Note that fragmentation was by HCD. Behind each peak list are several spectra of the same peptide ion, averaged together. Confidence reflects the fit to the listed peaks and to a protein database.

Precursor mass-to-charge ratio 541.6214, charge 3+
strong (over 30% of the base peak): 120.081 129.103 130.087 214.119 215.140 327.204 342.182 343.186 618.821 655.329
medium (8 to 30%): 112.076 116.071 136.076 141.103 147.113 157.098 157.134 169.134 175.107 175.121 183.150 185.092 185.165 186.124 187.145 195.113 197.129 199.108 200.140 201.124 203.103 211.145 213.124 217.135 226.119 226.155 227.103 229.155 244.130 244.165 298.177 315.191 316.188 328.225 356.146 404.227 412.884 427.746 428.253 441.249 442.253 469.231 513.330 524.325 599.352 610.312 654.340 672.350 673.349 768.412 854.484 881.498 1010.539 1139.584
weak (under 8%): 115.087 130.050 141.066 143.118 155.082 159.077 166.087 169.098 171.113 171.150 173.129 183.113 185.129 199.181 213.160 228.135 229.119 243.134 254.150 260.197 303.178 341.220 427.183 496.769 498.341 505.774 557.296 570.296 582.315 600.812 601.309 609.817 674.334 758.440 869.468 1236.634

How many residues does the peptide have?
14 residues in total.

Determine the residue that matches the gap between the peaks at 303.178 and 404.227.
The match is threonine (T): gap 101.049, residue mass 101.048.

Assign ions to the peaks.
y10^2 618.821
y5 655.329
b3-H2O 298.177
y6 768.412
b2-H2O 185.092
b2 203.103
a2 175.107
internal PEE 356.146
y8 1010.539
y11^2 654.340
y7 881.498
y1 175.121
y3 404.227
internal PEEL 469.231
y9 1139.584
y7^2 441.249
b3 316.188
y8^2 505.774
y9^2 570.296
y10 1236.634
y10-H2O^2 609.817
internal LLN 341.220
internal PEELL 582.315
y2 303.178
internal APEE 427.183
y8-H2O^2 496.769

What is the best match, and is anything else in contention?
TTLAPEELLNHTQR
ID confidence: firm

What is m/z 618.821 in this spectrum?
m/z 618.821 is assigned as y10^2, that is, the last 10 residues (PEELLNHTQR), charge 2+.